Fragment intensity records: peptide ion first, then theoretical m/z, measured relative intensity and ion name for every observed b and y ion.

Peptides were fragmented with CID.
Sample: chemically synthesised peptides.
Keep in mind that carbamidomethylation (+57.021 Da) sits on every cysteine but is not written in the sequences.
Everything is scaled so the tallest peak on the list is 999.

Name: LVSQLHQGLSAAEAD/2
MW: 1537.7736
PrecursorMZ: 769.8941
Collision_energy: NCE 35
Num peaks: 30
334.124 40 y(3)
405.162 60 y(4)
428.250 20 b(4)
476.199 50 y(5)
488.782 10 b(9)++
532.298 20 b(10)++
541.334 40 b(5)
563.231 130 y(6)
567.817 50 b(11)++
603.336 190 b(12)++
620.302 50 y(12)++
663.818 320 y(13)++
667.857 999 b(13)++
676.315 30 y(7)
678.393 80 b(6)
703.375 999 b(14)++
713.352 50 y(14)++
733.336 60 y(8)
806.452 50 b(7)
861.395 40 y(9)
863.473 50 b(8)
976.557 340 b(9)
998.454 100 y(10)
1063.589 120 b(10)
1111.538 60 y(11)
1134.627 220 b(11)
1205.664 290 b(12)
1239.596 30 y(12)
1326.628 70 y(13)
1334.706 50 b(13)

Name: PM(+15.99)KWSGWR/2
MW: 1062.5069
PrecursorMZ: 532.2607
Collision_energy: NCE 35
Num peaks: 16
175.119 79 y(1)
245.095 342 b(2)
361.198 26 y(2)
373.190 158 b(3)
410.217 131 y(6)++
418.220 158 y(3)
445.205 53 b(7)++
483.734 421 y(7)++
505.252 552 y(4)
559.270 131 b(4)
646.302 79 b(5)
691.331 999 y(5)
703.323 26 b(6)
819.426 999 y(6)
889.403 79 b(7)
966.461 53 y(7)

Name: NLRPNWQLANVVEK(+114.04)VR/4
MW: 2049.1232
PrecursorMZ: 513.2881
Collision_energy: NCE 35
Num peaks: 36
175.119 30 y(1)
228.134 70 b(2)
274.187 40 y(2)
298.169 10 b(5)++
323.188 30 y(4)++
343.533 20 y(8)+++
372.722 70 y(5)++
381.228 40 y(9)+++
384.235 90 b(3)
391.209 90 b(6)++
422.256 30 y(6)++
423.914 50 y(10)+++
455.238 280 b(7)++
479.277 70 y(7)++
481.288 20 b(4)
485.940 160 y(11)+++
516.325 10 y(3)
523.955 20 y(12)+++
547.299 40 b(9)++
556.306 140 y(13)+++
571.338 470 y(9)++
592.988 10 b(14)+++
595.331 90 b(5)
604.320 150 b(10)++
608.339 999 y(14)+++
626.011 30 b(15)+++
635.367 150 y(10)++
645.368 529 y(4)
646.034 310 y(15)+++
653.854 220 b(11)++
703.389 40 b(12)++
728.407 10 y(11)++
744.436 140 y(5)
781.410 20 b(6)
843.505 20 y(6)
909.469 10 b(7)

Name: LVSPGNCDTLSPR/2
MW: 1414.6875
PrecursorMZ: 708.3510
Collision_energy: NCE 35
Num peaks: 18
272.172 30 y(2)
300.192 30 b(3)
359.204 50 y(3)
472.288 10 y(4)
481.722 10 y(8)++
558.759 929 y(10)++
573.336 30 y(5)
602.275 999 y(11)++
651.809 20 y(12)++
688.362 20 y(6)
843.367 10 b(8)
848.393 20 y(7)
962.436 10 y(8)
1019.457 20 y(9)
1057.498 30 b(10)
1116.510 130 y(10)
1144.530 20 b(11)
1203.542 70 y(11)

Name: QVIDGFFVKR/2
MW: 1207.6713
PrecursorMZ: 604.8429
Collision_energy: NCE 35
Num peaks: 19
175.119 91 y(1)
228.134 136 b(2)
303.214 182 y(2)
341.218 45 b(3)
377.224 681 y(6)++
402.282 182 y(3)
434.737 227 y(7)++
456.245 272 b(4)
491.279 363 y(8)++
517.787 45 b(9)++
540.814 363 y(9)++
549.351 318 y(4)
660.335 91 b(6)
696.419 91 y(5)
753.441 999 y(6)
807.404 45 b(7)
868.468 409 y(7)
981.552 726 y(8)
1034.567 182 b(9)

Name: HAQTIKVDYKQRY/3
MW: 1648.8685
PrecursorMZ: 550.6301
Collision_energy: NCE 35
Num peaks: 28
182.081 100 y(1)
209.103 180 b(2)
276.150 20 b(5)++
297.672 40 y(4)++
337.162 110 b(3)
338.182 110 y(2)
379.203 599 y(5)++
389.732 130 b(7)++
436.717 140 y(6)++
438.210 70 b(4)
447.246 370 b(8)++
466.241 390 y(3)
486.251 210 y(7)++
528.777 180 b(9)++
592.825 70 b(10)++
594.336 190 y(4)
606.840 50 y(9)++
657.364 220 y(10)++
679.389 110 b(6)
721.394 509 y(11)++
734.905 230 b(12)++
756.912 440 y(12)++
757.399 999 y(5)
778.457 30 b(7)
872.426 280 y(6)
893.484 200 b(8)
971.495 130 y(7)
1099.589 20 y(8)

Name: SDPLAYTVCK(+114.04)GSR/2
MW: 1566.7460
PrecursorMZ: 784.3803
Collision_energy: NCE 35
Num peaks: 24
262.151 20 y(2)
300.119 20 b(3)
319.172 70 y(3)
413.203 60 b(4)
484.240 230 b(5)
542.764 20 y(8)++
561.310 90 y(4)
578.282 50 y(9)++
634.824 10 y(10)++
647.304 210 b(6)
683.351 999 y(11)++
721.341 310 y(5)
740.864 20 y(12)++
748.351 120 b(7)
820.409 220 y(6)
847.420 100 b(8)
921.457 460 y(7)
1007.450 30 b(9)
1084.520 490 y(8)
1155.557 180 y(9)
1249.588 60 b(10)
1268.642 20 y(10)
1306.610 20 b(11)
1393.642 20 b(12)

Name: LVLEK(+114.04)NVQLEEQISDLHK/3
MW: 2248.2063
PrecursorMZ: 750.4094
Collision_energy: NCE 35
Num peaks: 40
213.160 10 b(2)
284.172 10 y(2)
326.244 30 b(3)
397.256 40 y(3)
455.286 30 b(4)
455.771 20 b(7)++
485.254 50 y(8)++
512.283 50 y(4)
519.801 20 b(8)++
549.775 30 y(9)++
576.343 20 b(9)++
599.315 200 y(5)
606.317 60 y(10)++
640.864 40 b(10)++
670.346 40 y(11)++
697.424 60 b(5)
705.385 40 b(11)++
712.399 310 y(6)
719.880 60 y(12)++
769.415 30 b(12)++
776.902 90 y(13)++
811.467 30 b(6)
825.957 80 b(13)++
840.457 60 y(7)
869.473 20 b(14)++
897.971 130 y(14)++
910.536 60 b(7)
926.986 30 b(15)++
962.492 190 y(15)++
969.500 100 y(8)
983.528 10 b(16)++
1019.034 999 y(16)++
1038.594 60 b(8)
1052.058 50 b(17)++
1068.568 60 y(17)++
1098.543 60 y(9)
1151.678 20 b(9)
1211.627 40 y(10)
1280.721 20 b(10)
1339.685 10 y(11)

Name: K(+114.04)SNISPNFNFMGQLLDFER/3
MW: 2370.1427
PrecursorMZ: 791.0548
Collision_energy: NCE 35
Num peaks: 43
304.162 70 y(2)
330.177 20 b(2)
428.220 10 b(7)++
444.220 20 b(3)
451.230 330 y(3)
460.745 20 y(7)++
489.256 20 y(8)++
501.754 50 b(8)++
554.776 120 y(9)++
557.304 380 b(4)
558.775 150 b(9)++
566.257 999 y(4)
628.311 160 y(10)++
632.309 619 b(10)++
644.336 370 b(5)
679.341 889 y(5)
685.332 70 y(11)++
697.830 390 b(11)++
726.340 100 b(12)++
741.389 30 b(6)
758.866 80 y(12)++
815.888 30 y(13)++
846.912 300 b(14)++
855.432 120 b(7)
864.414 460 y(14)++
903.454 659 b(15)++
907.930 280 y(15)++
920.484 130 y(7)
960.967 210 b(16)++
964.472 20 y(16)++
977.505 859 y(8)
1002.500 110 b(8)
1021.494 70 y(17)++
1034.501 140 b(17)++
1065.010 20 y(18)++
1099.023 70 b(18)++
1108.546 400 y(9)
1116.543 90 b(9)
1255.614 70 y(10)
1263.612 90 b(10)
1369.657 30 y(11)
1394.652 20 b(11)
1451.674 20 b(12)

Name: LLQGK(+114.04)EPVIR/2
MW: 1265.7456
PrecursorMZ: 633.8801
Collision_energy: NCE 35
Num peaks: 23
227.175 70 b(2)
288.203 60 y(2)
327.700 20 b(5)++
355.234 100 b(3)
387.271 50 y(3)
392.222 10 b(6)++
412.255 30 b(4)
428.256 70 y(6)++
440.748 60 b(7)++
456.767 20 y(7)++
484.324 599 y(4)
490.282 20 b(8)++
520.796 290 y(8)++
546.824 20 b(9)++
577.338 999 y(9)++
613.367 390 y(5)
654.393 160 b(5)
783.436 280 b(6)
855.505 90 y(6)
912.526 779 y(7)
979.557 70 b(8)
1040.585 170 y(8)
1092.641 110 b(9)

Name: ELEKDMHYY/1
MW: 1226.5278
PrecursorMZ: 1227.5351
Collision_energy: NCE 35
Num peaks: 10
482.203 60 y(3)
613.244 80 y(4)
615.298 40 b(5)
728.271 160 y(5)
746.339 80 b(6)
856.366 140 y(6)
883.398 430 b(7)
985.408 60 y(7)
1046.461 999 b(8)
1098.492 60 y(8)

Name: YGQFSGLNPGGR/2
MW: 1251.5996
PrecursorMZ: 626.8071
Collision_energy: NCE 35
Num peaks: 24
221.092 30 b(2)
232.140 30 y(2)
289.162 30 y(3)
349.151 260 b(3)
379.201 10 y(8)++
386.215 999 y(4)
452.735 30 y(9)++
496.219 170 b(4)
500.258 549 y(5)
516.765 120 y(10)++
545.275 50 y(11)++
583.251 170 b(5)
613.342 140 y(6)
640.273 20 b(6)
670.363 669 y(7)
753.357 150 b(7)
757.395 779 y(8)
867.400 270 b(8)
904.464 519 y(9)
964.452 20 b(9)
1021.474 20 b(10)
1032.522 10 y(10)
1078.495 10 b(11)
1089.544 20 y(11)

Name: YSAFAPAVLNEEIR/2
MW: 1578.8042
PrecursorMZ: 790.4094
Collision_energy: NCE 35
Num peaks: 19
288.203 40 y(2)
322.140 20 b(3)
469.208 20 b(4)
520.790 70 y(9)++
540.245 140 b(5)
546.288 20 y(4)
556.309 40 y(10)++
629.843 20 y(11)++
660.331 80 y(5)
665.362 30 y(12)++
708.335 20 b(7)
773.415 140 y(6)
807.404 40 b(8)
872.484 50 y(7)
920.488 30 b(9)
943.521 30 y(8)
1040.573 999 y(9)
1111.611 200 y(10)
1258.679 40 y(11)

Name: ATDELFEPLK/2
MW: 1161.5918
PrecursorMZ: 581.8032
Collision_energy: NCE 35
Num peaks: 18
173.092 40 b(2)
260.197 10 y(2)
288.119 50 b(3)
317.184 20 y(5)++
357.250 500 y(3)
417.162 180 b(4)
486.292 729 y(4)
495.761 70 y(8)++
530.246 509 b(5)
546.285 150 y(9)++
633.361 999 y(5)
677.314 420 b(6)
746.445 509 y(6)
806.357 440 b(7)
875.487 180 y(7)
903.409 20 b(8)
990.514 569 y(8)
1016.494 230 b(9)